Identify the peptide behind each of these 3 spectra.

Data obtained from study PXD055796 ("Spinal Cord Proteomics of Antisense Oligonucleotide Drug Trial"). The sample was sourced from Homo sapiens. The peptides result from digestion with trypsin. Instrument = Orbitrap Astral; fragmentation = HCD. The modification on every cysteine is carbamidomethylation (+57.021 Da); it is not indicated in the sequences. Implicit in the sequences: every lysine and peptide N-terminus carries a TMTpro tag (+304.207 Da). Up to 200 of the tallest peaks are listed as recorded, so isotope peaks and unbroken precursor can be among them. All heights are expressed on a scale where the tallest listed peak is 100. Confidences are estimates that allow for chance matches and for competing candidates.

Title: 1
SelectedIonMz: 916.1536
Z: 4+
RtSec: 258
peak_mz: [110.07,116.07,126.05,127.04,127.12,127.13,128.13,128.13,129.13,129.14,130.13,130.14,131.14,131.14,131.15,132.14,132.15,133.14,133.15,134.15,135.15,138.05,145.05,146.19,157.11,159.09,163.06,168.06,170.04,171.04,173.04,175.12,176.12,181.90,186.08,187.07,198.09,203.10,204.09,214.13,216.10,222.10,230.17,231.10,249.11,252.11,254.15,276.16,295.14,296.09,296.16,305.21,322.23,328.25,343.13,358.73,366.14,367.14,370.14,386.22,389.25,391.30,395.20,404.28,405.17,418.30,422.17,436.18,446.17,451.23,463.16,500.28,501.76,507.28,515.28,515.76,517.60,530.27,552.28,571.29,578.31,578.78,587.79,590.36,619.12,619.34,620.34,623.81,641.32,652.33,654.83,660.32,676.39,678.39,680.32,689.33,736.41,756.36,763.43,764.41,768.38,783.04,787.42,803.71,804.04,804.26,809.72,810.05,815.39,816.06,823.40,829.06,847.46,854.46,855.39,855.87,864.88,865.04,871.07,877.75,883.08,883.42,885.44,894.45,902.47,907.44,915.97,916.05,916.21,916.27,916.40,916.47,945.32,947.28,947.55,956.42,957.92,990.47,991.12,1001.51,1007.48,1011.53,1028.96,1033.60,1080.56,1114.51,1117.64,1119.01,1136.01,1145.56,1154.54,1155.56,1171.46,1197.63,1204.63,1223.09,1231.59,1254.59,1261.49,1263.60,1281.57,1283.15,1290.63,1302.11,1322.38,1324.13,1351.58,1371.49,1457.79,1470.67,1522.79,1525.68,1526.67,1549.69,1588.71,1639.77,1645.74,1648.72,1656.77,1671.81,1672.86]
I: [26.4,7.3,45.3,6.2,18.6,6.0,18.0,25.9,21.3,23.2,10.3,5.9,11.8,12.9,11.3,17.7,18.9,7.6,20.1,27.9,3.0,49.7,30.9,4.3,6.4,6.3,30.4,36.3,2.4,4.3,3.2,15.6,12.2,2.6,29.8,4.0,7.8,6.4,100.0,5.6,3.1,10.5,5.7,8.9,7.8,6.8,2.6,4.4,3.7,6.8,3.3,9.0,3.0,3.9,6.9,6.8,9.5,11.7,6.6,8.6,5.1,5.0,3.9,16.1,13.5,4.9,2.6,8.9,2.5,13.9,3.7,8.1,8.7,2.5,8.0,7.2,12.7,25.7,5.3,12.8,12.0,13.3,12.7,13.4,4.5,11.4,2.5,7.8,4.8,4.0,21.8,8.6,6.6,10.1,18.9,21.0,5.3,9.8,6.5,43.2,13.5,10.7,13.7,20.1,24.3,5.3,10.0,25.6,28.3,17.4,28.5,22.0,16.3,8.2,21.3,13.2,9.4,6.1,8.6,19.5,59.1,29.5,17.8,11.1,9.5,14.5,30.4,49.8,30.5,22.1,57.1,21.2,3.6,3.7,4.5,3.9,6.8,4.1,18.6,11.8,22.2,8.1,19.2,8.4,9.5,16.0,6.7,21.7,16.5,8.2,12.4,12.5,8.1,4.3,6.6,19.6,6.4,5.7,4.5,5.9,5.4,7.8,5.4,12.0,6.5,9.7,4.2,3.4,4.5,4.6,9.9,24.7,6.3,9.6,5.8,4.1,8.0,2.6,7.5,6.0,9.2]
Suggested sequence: SDAVSHTGN[+1216.4229]YTCEVTELTR selected as M+1 (0.90)
Monoisotopic mass: 3659.5839 Da
Fragment assignments: Imm-H at 110.07 | reporter at 127.12 | reporter at 127.13 | reporter at 128.13 | reporter at 128.13 | reporter at 129.13 | reporter at 129.14 | reporter at 130.13 | reporter at 130.14 | reporter at 131.14 | reporter at 131.14 | reporter at 131.15 | reporter at 132.14 | reporter at 132.15 | reporter at 133.14 | reporter at 133.15 | reporter at 134.15 | reporter at 135.15 | ox HexNAc fragment at 138.05 | y1-H2O at 157.11 | ox HexNAc-2H2O at 168.06 | y1 at 175.12 | ox HexNAc-H2O at 186.08 | ox HexNAc at 204.09 | cleaved tag at 305.21 | ox HexHexNAc at 366.14 | internal AVSH at 395.20 | internal TGNY at 436.18 | b6++ at 451.23 | y4-H2O at 500.28 | b7++ at 501.76 | b8++ at 530.27 | b3 at 578.31 | b9-NH3++ at 578.78 | y5 at 619.34 | y5 iso1 at 620.34 | b10-NH3++ at 660.32 | a5 at 736.41 | b5 at 764.41 | Y0+++ at 815.39 | y7 at 847.46 | b13-NH3++ at 855.39 | Y1+++ at 883.08 | Y1+++ iso1 at 883.42 | y8 at 1007.48 | b9-H2O at 1155.56 | Y1++ at 1324.13 | y13-H2O at 1525.68 | y13-H2O iso1 at 1526.67

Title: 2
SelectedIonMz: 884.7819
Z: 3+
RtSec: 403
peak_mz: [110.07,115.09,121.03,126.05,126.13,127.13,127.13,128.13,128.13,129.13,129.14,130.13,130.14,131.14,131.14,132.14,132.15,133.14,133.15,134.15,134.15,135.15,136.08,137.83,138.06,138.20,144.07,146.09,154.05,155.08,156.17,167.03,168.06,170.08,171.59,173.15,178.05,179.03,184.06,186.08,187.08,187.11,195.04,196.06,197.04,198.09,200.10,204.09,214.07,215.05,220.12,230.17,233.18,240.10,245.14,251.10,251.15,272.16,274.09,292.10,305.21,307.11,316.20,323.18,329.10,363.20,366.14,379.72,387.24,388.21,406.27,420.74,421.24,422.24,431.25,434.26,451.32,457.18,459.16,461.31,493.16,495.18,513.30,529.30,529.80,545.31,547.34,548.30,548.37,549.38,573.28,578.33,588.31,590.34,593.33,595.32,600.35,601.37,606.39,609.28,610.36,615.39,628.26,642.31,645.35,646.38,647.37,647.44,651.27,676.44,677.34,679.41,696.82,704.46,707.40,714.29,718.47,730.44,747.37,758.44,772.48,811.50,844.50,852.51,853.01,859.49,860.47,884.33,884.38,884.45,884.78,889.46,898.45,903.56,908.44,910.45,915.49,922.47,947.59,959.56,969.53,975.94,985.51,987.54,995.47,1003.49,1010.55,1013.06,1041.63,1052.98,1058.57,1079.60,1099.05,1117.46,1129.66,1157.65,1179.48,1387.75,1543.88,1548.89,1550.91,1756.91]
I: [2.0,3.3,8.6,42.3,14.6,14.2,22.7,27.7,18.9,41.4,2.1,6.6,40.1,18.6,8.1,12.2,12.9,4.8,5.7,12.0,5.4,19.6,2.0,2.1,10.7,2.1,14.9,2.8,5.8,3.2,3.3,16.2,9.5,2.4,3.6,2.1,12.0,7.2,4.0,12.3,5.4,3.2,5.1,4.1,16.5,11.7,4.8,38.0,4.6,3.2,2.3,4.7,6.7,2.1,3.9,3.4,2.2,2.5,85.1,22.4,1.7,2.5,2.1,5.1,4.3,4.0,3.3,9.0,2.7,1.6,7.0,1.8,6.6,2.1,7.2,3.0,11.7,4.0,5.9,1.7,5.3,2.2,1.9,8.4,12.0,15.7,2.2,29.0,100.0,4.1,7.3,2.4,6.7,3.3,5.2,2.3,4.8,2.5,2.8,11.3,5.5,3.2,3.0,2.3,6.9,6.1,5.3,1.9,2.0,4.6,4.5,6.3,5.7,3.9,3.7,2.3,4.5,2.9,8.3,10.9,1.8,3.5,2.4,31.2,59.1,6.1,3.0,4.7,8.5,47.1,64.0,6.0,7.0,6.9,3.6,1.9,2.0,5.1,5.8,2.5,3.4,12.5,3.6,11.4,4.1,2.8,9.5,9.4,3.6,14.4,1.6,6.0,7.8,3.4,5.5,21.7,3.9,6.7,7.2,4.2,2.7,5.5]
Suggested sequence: ENPLT[+947.3230]QAVPK (0.90)
Monoisotopic mass: 2651.3297 Da
Fragment assignments: reporter at 126.13 | reporter at 127.13 | reporter at 127.13 | reporter at 128.13 | reporter at 128.13 | reporter at 129.13 | reporter at 129.14 | reporter at 130.13 | reporter at 130.14 | reporter at 131.14 | reporter at 131.14 | reporter at 132.14 | reporter at 132.15 | reporter at 133.14 | reporter at 133.15 | reporter at 134.15 | reporter at 134.15 | reporter at 135.15 | ox HexNAc fragment at 138.06 | ox HexNAc fragment at 144.07 | ox HexNAc-2H2O at 168.06 | ox HexNAc-H2O at 186.08 | internal QA at 200.10 | ox HexNAc at 204.09 | ox NeuAc-H2O at 274.09 | ox NeuAc at 292.10 | cleaved tag at 305.21 | ox HexHexNAc at 366.14 | a1 at 406.27 | b1 at 434.26 | y1 at 451.32 | b2 at 548.30 | y2 at 548.37 | internal PLTQAV at 610.36 | b3 at 645.35 | y4 at 718.47 | a4 at 730.44 | b4 at 758.44 | Y0++ at 853.01 | b5 at 859.49 | precursor+++ at 884.78 | y6 at 947.59 | b6-H2O at 969.53 | b6 at 987.54 | a8 at 1129.66 | b8 at 1157.65

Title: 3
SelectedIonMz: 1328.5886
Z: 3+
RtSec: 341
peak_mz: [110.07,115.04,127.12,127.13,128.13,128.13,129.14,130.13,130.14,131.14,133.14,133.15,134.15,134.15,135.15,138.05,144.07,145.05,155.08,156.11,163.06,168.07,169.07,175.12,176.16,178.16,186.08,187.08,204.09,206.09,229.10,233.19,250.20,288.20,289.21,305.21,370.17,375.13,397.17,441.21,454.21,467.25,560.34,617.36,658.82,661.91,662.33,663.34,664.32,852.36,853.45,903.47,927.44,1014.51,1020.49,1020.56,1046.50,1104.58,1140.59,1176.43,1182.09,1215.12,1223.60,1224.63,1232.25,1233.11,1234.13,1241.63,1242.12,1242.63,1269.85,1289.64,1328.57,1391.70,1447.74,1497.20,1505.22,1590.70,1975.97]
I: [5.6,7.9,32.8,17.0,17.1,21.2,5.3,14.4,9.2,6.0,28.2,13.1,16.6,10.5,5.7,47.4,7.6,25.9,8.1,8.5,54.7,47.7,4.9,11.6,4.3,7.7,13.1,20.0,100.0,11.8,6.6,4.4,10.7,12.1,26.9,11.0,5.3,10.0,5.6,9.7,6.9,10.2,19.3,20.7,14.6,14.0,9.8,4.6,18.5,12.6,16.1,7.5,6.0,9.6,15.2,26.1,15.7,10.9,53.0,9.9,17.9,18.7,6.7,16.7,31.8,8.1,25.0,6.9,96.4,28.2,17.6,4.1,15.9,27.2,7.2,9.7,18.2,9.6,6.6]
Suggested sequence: SPQTN[+1702.5813]GTTGVEQICVDIR selected as M+2 (0.90)
Monoisotopic mass: 3980.7361 Da
Fragment assignments: reporter at 127.12 | reporter at 127.13 | reporter at 128.13 | reporter at 128.13 | reporter at 129.14 | reporter at 130.13 | reporter at 130.14 | reporter at 131.14 | reporter at 133.14 | reporter at 133.15 | reporter at 134.15 | reporter at 134.15 | reporter at 135.15 | ox HexNAc fragment at 138.05 | ox HexNAc fragment at 144.07 | ox HexNAc-2H2O at 168.07 | ox HexNAc-2H2O iso1 at 169.07 | y1 at 175.12 | ox HexNAc-H2O at 186.08 | ox HexNAc at 204.09 | y2 at 288.20 | cleaved tag at 305.21 | internal CVD at 375.13 | internal PQTN at 441.21 | b3 at 617.36 | y5 at 662.33 | y7 at 903.47 | y8-H2O at 1014.51 | Y1++ at 1241.63 | y11 at 1289.64 | y13 at 1447.74 | Y4++ at 1505.22